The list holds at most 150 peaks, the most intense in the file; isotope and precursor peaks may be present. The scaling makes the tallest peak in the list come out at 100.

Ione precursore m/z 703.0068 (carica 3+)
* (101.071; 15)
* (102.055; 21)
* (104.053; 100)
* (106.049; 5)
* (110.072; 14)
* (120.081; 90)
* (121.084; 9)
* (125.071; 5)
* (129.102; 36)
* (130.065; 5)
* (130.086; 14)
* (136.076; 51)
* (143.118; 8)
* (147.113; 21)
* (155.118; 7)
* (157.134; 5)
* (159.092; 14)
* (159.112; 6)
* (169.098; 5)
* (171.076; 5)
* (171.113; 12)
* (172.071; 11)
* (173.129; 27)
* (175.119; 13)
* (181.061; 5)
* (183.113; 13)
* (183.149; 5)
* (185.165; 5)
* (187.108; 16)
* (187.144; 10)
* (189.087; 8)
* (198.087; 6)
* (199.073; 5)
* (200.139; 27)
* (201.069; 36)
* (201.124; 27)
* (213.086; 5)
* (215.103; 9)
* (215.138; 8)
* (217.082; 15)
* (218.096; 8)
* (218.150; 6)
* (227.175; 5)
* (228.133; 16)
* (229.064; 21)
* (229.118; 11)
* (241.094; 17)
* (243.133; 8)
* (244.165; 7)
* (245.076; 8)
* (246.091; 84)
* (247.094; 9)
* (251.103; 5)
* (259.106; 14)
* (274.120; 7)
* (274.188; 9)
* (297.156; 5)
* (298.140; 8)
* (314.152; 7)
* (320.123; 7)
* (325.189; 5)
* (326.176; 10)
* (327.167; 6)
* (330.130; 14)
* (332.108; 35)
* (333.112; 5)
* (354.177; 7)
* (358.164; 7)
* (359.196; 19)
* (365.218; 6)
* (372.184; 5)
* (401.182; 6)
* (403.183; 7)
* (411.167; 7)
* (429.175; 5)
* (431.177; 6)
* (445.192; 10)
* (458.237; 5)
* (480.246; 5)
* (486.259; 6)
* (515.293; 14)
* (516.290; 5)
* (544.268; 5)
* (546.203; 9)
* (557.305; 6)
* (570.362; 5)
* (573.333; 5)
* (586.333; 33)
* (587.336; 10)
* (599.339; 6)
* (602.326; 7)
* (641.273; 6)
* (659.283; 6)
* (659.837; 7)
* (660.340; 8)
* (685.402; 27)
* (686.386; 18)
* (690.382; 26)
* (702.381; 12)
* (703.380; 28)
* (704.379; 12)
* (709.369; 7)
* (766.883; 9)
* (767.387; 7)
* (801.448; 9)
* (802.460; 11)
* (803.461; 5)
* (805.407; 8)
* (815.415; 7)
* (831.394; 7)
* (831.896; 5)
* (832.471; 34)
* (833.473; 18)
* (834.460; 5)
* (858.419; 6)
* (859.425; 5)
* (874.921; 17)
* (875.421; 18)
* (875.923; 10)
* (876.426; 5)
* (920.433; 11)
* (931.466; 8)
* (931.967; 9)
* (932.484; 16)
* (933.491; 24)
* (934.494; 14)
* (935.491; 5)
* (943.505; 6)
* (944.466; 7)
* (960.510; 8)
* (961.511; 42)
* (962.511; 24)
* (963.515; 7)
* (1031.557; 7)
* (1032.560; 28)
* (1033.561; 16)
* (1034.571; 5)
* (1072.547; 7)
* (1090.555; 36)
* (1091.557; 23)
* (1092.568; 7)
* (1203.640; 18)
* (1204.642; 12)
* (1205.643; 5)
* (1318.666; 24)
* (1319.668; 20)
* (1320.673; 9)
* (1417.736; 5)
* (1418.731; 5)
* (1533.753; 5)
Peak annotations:
imm. E: 102.055
imm. M: 104.053
imm. F: 120.081
imm. F isotope: 121.084
y1-H2O: 129.102
y1-NH3: 130.086
internal VA-CO: 143.118
y1: 147.113
internal VA: 171.113
internal LS-CO: 173.129
internal LS-H2O: 183.113
internal DV-CO: 187.108
internal SE-CO: 189.087
internal SE-H2O: 199.073
internal NL-CO: 200.139
internal LS: 201.124
internal PD: 213.086
internal DV: 215.103
internal LE-CO: 215.138
internal SE: 217.082
a2: 218.096
internal NL: 228.133
b2-NH3: 229.064
internal DL: 229.118
internal LE: 243.133
internal ED: 245.076
b2: 246.091
b2 isotope: 247.094
internal DVD: 330.130
internal SED: 332.108
internal SED isotope: 333.112
internal DLE: 358.164
y3: 359.196
b4-NH3: 429.175
internal SEDV: 431.177
internal LSED: 445.192
y4: 515.293
y5: 586.333
y5 isotope: 587.336
y10++: 602.326
y11++: 659.837
y11++ isotope: 660.340
y6: 685.402
y12++: 709.369
y13++: 766.883
y13++ isotope: 767.387
y14++: 831.394
y14++ isotope: 831.896
y7: 832.471
y7 isotope: 833.473
b15++: 874.921
b15++ isotope: 875.421
b15++ 2nd isotope: 875.923
b15++ 3rd isotope: 876.426
y16++: 931.466
y16++ isotope: 931.967
y8-H2O: 943.505
y8: 961.511
y8 isotope: 962.511
y8 2nd isotope: 963.515
y9-H2O: 1072.547
y9: 1090.555
y9 isotope: 1091.557
y9 2nd isotope: 1092.568
y10: 1203.640
y10 isotope: 1204.642
y10 2nd isotope: 1205.643
y11: 1318.666
y11 isotope: 1319.668
y11 2nd isotope: 1320.673
y12: 1417.736
y12 isotope: 1418.731
Possible identities:
* MNLSEDVDLEEFVARPDK | 0.99
Mods: none
Elemental formula: C90H143N23O33S
Precursor error: +2.2 ppm
Share of listed intensity explained: 62%
Bond coverage: 14 of 17
Stretches of unproven order: M1-N2, L3-S4, P16-D17

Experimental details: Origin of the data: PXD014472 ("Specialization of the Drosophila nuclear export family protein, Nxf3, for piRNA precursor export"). Taxon: Drosophila melanogaster. The sample: strain: w1118; material: ovary; genotype: wild type (control); time: 3-5 days old; treatment: Nxf3 immunoprecipitation; extract: anti-Nxf3 immunoprecipitate, on-bead trypsin digest. Protease for the digest: trypsin. MS/MS on Q Exactive HF, fragmentation by HCD.